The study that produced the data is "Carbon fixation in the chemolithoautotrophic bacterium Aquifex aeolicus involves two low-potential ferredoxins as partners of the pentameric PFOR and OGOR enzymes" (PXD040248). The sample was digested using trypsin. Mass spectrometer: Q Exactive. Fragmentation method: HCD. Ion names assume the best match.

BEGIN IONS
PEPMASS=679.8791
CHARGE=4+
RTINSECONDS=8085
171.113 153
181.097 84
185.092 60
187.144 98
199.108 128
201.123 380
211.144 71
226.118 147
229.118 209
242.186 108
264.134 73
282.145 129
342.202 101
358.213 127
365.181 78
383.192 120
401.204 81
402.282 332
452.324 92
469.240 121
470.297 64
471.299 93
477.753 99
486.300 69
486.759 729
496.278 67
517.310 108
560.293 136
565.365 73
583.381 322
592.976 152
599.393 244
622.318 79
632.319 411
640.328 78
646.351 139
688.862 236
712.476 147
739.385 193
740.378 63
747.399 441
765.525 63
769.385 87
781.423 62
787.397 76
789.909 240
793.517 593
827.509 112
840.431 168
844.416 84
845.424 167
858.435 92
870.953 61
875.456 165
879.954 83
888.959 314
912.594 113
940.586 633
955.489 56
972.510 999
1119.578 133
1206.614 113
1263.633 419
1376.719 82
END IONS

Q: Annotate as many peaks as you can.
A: 171.113: internal IG, 181.097: internal PT-H2O, 199.108: internal PT, 201.123: a2, 211.144: internal LP, 226.118: internal PQ, 229.118: b2, 242.186: internal LK, 342.202: b3, 358.213: internal PLF, 401.204: internal PTTT, 402.282: y3, 452.324: internal LKLP, 470.297: b4, 471.299: internal LPLF, 477.753: y8-H2O 2+, 486.759: y8 2+, 517.310: y4, 560.293: y9 2+, 565.365: b5-H2O, 583.381: b5, 592.976: y16 3+, 632.319: y11 2+, 646.351: y5, 688.862: y12 2+, 739.385: y13 2+, 747.399: y6, 765.525: a7, 789.909: y14 2+, 793.517: b7, 840.431: y15 2+, 858.435: y7-NH3, 875.456: y7, 879.954: y16-H2O 2+, 888.959: y16 2+, 912.594: a8, 940.586: b8, 955.489: y8-NH3, 972.510: y8, 1119.578: y9, 1206.614: y10, 1263.633: y11, 1376.719: y12

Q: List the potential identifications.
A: DILKLPLFPTTTIGSFPQTEDVRK
Confidence: 99%

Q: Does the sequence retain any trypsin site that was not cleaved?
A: The chain stayed uncut after K4 and R23, which makes 2.